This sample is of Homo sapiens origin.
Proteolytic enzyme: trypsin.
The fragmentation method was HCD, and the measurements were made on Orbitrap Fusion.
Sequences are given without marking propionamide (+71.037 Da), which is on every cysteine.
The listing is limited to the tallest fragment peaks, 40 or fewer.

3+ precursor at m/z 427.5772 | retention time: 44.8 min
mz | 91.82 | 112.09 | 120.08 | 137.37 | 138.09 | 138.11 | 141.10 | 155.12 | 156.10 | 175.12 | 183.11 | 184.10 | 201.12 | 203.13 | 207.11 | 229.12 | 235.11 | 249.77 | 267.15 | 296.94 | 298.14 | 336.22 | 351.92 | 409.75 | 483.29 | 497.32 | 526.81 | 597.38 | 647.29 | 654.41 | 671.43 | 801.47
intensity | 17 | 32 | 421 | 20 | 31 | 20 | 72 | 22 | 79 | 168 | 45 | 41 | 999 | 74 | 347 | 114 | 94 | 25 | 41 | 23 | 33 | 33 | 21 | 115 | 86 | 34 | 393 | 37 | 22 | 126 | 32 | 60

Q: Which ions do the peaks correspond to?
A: 201.12: a2; 120.08: F immonium; 526.81: y9++; 207.11: internal SF-CO; 175.12: y1; 654.41: y6-NH3; 409.75: y7++; 229.12: b2; 235.11: internal SF; 483.29: y8++; 801.47: y7-NH3; 597.38: y5-NH3; 336.22: y6++; 298.14: b3-H2O; 671.43: y6; 112.09: R-NH3 immonium

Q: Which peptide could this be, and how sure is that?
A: DLSFFGGLLRR
Estimated probability: 99%

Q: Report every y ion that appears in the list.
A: y1, y6, y7, y8 and y9.

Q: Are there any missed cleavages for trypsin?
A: Yes: after R10 (1 in all).

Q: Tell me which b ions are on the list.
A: b2.

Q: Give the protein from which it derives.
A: Prolyl 3-hydroxylase 1 (P3H1, Q32P28), residues 106 to 116.